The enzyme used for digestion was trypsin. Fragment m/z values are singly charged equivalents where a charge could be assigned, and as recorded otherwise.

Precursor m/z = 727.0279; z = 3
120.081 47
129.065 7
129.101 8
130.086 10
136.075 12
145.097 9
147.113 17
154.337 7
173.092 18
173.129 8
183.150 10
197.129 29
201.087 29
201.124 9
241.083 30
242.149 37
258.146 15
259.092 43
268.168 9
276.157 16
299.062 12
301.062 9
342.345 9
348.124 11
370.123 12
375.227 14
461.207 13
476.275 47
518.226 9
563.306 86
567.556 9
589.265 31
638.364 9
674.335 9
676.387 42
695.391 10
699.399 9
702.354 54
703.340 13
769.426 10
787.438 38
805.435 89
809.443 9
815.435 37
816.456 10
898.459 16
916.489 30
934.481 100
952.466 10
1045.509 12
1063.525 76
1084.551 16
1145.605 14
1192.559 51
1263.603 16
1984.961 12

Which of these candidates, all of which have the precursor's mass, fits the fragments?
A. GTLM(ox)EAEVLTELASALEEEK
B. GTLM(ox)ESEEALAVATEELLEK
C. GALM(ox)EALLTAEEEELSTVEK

Candidate C: GALM(ox)EALLTAEEEELSTVEK. Match counts for b and y ions: 2 for A, 2 for B and 18 for C.

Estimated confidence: 99%
Annotation: [(934.481, "y8"), (805.435, "y7"), (563.306, "y5"), (1063.525, "y9"), (702.354, "b7"), (1192.559, "y10"), (476.275, "y4"), (259.092, "int EE"), (676.387, "y6"), (787.438, "y7-H2O"), (242.149, "b3"), (815.435, "b8"), (589.265, "b6"), (241.083, "int EE-H2O"), (916.489, "b9"), (201.087, "int EA"), (173.092, "int TA"), (147.113, "y1"), (898.459, "b9-H2O"), (1263.603, "y11"), (276.157, "y2"), (258.146, "y2-H2O"), (375.227, "y3"), (461.207, "int ALM(ox)E"), (1045.509, "y9-H2O"), (348.124, "int M(ox)EA"), (130.086, "y1-NH3"), (518.226, "b5"), (201.124, "int LS"), (145.097, "int TA-CO"), (173.129, "int LS-CO"), (129.101, "y1-H2O"), (129.065, "b2")]